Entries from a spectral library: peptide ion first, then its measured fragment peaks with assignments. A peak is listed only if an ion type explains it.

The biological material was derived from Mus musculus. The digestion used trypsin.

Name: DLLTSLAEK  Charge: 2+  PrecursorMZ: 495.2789
102.056,2 imm(E)
129.102,13 y1-H2O+
130.086,6 y1-NH3+
147.113,12 y1+
187.143,4 internal-LT-CO
201.123,100 a2+
215.138,7 internal-LT
229.118,34 b2+
258.143,4 y2-H2O+
272.160,2 internal-SLA
276.154,8 y2+
342.198,4 b3+
347.192,11 y3+
372.216,3 y7-H2O++
373.207,5 internal-TSLA
460.274,3 y4+
547.307,15 y5+
648.356,41 y6+
743.431,5 y7-H2O+
761.440,36 y7+
ID confidence: 99%

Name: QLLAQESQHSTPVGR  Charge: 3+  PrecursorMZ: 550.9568
101.071,27 a1+
110.072,55 imm(H)
157.133,14 internal-LA-CO
175.119,23 y1+
185.128,13 internal-LA
197.129,51 internal-PV
200.102,24 internal-AQ
214.155,64 a2+
224.139,29 b2-H2O+
225.098,8 internal-HS
225.123,11 b2-NH3+
232.140,15 y2+
242.150,19 b2+
337.224,11 b3-H2O+
338.207,25 b3-NH3+
355.233,11 b3+
368.196,8 y7-H2O++
377.203,27 y7++
408.259,11 b4-H2O+
428.262,73 y4+
484.747,18 y9++
509.262,12 b9-H2O++
529.310,41 y5+
540.268,22 y10-H2O++
544.951,41 p-H2O+++
549.270,24 y10++
604.293,26 y11-H2O++
604.788,53 y11-NH3++
613.301,23 y11++
616.339,100 y6+
639.814,10 y12-H2O++
648.817,60 y12++
665.360,9 b6-H2O+
705.358,28 y13++
752.397,10 b7-H2O+
753.397,75 y7+
880.455,19 b8-H2O+
968.489,21 y9+
1097.539,19 y10+
ID confidence: 99%

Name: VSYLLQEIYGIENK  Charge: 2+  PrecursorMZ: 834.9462
101.071,11 imm(Q)
102.055,9 imm(E)
129.103,31 y1-H2O+
130.086,7 y1-NH3+
136.076,100 imm(Y)
147.113,14 y1+
169.097,6 b2-H2O+
187.107,8 b2+
199.180,11 internal-LL-CO
223.107,6 internal-SY-CO
227.174,9 internal-LL
242.150,8 internal-LQ
249.160,10 internal-YL-CO
251.102,13 internal-SY
258.108,7 internal-QE
261.157,17 y2+
277.154,10 internal-YL
332.160,43 b3-H2O+
346.177,6 internal-SYL-H2O
350.172,20 b3+
364.187,16 internal-SYL
371.192,10 internal-LQE
372.189,14 y3-H2O+
390.198,12 y3+
435.260,11 a4+
463.258,6 b4+
503.282,6 y4+
560.309,25 y5+
723.369,33 y6+
947.477,7 y8-H2O+
965.501,19 y8+
1075.528,6 y9-H2O+
1076.526,19 y9-NH3+
1093.554,27 y9+
1206.638,27 y10+
1319.711,8 y11+
ID confidence: 99%

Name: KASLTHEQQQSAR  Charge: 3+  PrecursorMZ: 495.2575
102.055,12 imm(E)
110.072,49 imm(H)
173.128,8 internal-SL-CO
175.118,23 y1+
183.112,10 b2-NH3+
200.140,5 b2+
201.122,7 internal-SL
221.104,6 internal-TH-H2O
239.113,7 internal-TH
246.155,11 y2+
302.169,12 internal-SLT
311.170,7 b6-NH3++
333.188,18 y3+
350.181,6 y6-H2O++
368.154,8 internal-THE
384.208,12 b7++
439.228,9 b8-H2O++
461.244,20 y4+
489.582,61 p-NH3+++
492.237,56 y8++
533.757,7 y9-H2O++
542.760,51 y9++
589.304,31 y5+
599.302,9 y10++
633.811,11 y11-H2O++
638.364,8 b6+
642.819,64 y11++
669.330,23 y12-H2O++
678.336,100 y12++
700.330,13 y6-NH3+
717.365,46 y6+
828.402,9 y7-H2O+
829.376,10 y7-NH3+
846.404,58 y7+
983.464,30 y8+
1084.515,12 y9+
ID confidence: 99%